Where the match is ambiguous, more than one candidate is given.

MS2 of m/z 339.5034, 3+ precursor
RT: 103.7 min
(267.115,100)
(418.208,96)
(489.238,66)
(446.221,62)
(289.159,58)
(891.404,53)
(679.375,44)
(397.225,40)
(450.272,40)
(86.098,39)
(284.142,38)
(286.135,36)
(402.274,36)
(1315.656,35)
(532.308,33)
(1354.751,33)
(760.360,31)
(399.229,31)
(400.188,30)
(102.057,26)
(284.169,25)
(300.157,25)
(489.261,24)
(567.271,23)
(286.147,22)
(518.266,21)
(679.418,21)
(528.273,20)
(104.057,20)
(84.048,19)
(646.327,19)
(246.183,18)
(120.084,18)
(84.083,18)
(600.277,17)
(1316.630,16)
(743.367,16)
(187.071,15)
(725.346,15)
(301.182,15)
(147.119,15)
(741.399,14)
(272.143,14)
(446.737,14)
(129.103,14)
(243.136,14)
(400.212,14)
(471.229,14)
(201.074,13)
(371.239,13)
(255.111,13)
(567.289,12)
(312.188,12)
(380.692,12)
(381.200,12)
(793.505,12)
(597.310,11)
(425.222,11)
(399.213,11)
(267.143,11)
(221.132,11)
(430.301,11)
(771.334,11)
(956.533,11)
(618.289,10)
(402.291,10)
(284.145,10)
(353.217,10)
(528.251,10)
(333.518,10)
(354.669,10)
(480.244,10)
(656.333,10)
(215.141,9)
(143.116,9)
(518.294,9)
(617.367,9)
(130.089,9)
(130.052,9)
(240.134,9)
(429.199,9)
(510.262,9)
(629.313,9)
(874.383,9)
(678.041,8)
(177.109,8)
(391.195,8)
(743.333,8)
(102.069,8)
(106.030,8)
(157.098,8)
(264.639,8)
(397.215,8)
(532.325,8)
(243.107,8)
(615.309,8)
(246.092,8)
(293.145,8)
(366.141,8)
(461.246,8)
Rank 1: VGELEAENR (0.99)
Mods: none; Elemental formula: C41H69N13O17; Monoisotopic mass: 1015.4934 Da; Precursor mass error: -5.0 ppm; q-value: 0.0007; Taxon: Helicobacter pylori; Order taken from the database: V1-G2, N8-R9
Fragment assignments:
86.098	imm L/I
102.057	imm E
129.103	a2
157.098	b2
286.135	b3
289.159	y2
300.157	int(GEL)
399.229	b4
400.188	y3-H2O
418.208	y3
429.199	int(GELE)
471.229	y4-H2O
489.238	y4
510.262	b5-H2O
528.273	b5
600.277	y5-H2O
618.289	y5

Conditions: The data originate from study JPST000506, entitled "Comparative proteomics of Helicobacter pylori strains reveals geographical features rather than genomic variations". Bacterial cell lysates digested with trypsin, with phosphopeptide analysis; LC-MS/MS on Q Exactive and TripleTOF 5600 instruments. Digestion protease: trypsin.